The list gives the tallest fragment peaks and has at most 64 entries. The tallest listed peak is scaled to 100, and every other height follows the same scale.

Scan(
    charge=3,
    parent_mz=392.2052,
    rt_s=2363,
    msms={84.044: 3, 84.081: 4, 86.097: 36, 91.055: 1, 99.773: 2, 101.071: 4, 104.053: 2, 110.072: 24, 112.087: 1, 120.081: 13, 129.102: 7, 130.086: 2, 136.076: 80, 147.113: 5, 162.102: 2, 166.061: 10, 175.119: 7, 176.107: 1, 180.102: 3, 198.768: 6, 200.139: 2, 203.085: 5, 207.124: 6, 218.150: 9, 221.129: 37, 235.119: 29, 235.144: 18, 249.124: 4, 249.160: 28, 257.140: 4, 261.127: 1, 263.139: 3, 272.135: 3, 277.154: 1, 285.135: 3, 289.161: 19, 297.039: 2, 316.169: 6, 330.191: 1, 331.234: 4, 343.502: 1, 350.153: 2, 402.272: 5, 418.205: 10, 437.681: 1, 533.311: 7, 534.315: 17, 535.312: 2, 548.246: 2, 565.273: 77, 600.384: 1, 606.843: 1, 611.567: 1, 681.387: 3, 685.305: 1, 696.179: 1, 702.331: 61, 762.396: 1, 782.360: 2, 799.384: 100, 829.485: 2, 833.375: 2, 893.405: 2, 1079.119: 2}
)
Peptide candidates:
1) VYIPHFENR - 99%
Mods: none
Calculated monoisotopic mass: 1173.5931 Da
Precursor mass error: +0.6 ppm
Backbone bonds with an ion: 7 of 8
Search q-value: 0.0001
Precursor neutral mass: 1173.594 Da
Matched peaks: [(84.044, "imm(E-H2O)"), (86.097, "imm(L/I)"), (110.072, "imm(H)"), (112.087, "imm(R-NH3)"), (120.081, "imm(F)"), (136.076, "imm(Y)"), (175.119, "y1"), (207.124, "int PH-CO"), (235.119, "int PH"), (235.144, "a2"), (249.160, "int YI-CO"), (257.140, "int HF-CO"), (263.139, "b2"), (272.135, "y2-NH3"), (277.154, "int YI"), (285.135, "int HF"), (289.161, "y2"), (418.205, "y3"), (548.246, "y4-NH3"), (565.273, "y4"), (685.305, "y5-NH3"), (702.331, "y5"), (782.360, "y6-NH3"), (799.384, "y6")]

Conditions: In terms of species, the sample is from Schistosoma mansoni. Peptides were produced with trypsin as the protease.